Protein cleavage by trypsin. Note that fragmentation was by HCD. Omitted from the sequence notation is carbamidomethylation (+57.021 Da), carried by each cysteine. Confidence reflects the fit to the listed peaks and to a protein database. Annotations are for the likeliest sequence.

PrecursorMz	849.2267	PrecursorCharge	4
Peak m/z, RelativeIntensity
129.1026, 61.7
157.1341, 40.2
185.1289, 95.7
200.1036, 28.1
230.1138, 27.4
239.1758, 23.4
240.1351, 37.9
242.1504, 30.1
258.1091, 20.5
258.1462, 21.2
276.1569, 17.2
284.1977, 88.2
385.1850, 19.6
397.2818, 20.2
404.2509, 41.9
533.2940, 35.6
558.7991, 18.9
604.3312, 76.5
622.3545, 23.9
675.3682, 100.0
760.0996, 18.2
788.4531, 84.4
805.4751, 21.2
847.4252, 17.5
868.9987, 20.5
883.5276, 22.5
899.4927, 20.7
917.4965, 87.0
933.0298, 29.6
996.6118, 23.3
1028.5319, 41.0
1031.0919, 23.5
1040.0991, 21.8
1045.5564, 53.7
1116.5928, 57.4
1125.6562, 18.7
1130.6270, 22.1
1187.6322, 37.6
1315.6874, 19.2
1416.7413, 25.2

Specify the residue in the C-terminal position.
Lysine, written K.

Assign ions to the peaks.
675.3682,y6
185.1289,b2
284.1977,b3
917.4965,y8
788.4531,y7
604.3312,y5
129.1026,y1-H2O
1116.5928,y10
1045.5564,y9
404.2509,y3
1028.5319,y9-NH3
157.1341,a2
1187.6322,y11
533.2940,y4
242.1504,int LQ
933.0298,b16++
200.1036,int QA
230.1138,int TQ
1416.7413,y13
622.3545,b16+++
1031.0919,b18-H2O++
996.6118,b9
883.5276,b8
1040.0991,b18++
258.1462,y2-H2O
899.4927,y8-H2O
258.1091,int QE
868.9987,b15++
397.2818,b4
385.1850,int QQQ
1315.6874,y12
558.7991,y10++
1125.6562,b10
760.0996,b20+++
276.1569,y2

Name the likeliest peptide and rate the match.
- IAVLQKTELENKLQQQLTQAAQELAAEKEK 0.99

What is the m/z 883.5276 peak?
At m/z 883.5276 the ion is b8, which denotes the first 8 residues (IAVLQKTE), charge 1+.

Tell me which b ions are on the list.
b2, b3, b4, b8, b9, b10, b15, b16, b18 and b20.

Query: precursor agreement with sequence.
Theoretical m/z = 849.2202, thus error = +7.7 ppm.